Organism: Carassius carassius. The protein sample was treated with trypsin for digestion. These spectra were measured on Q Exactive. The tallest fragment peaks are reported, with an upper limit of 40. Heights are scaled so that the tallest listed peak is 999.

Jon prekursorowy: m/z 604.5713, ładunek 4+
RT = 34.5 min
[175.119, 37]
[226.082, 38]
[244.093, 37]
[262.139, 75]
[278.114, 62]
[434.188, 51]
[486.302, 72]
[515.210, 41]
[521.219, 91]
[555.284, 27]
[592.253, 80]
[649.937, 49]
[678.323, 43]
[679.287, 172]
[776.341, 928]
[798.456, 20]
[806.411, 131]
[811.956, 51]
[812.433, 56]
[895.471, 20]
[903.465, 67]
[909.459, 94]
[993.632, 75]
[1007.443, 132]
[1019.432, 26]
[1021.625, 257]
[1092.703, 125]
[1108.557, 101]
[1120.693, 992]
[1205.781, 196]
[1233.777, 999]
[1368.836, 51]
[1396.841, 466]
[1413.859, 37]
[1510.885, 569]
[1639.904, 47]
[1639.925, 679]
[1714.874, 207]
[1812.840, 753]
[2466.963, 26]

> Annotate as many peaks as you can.
b11: 1233.777
b10: 1120.693
y8: 776.341
b14: 1639.925
b13: 1510.885
b12: 1396.841
b9: 1021.625
a11: 1205.781
y7: 679.287
a10: 1092.703
y5: 521.219
y6: 592.253
a9: 993.632
y2: 262.139
internal YN: 278.114
y4: 434.188
b14-NH3^2: 811.956
internal PSASGD: 515.210
internal NE-H2O: 226.082
internal NE: 244.093
y10: 1019.432

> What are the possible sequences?
KRRPTPATLVIYNEPSASGDDK
Estimated confidence: 99%

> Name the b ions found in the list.
b9, b10, b11, b12, b13 and b14.

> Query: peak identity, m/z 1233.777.
Ion b11 is the peak at m/z 1233.777: the first 11 residues (KRRPTPATLVI), charge 1+.

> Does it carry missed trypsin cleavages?
The chain stayed uncut after K1 and R2, which makes 2.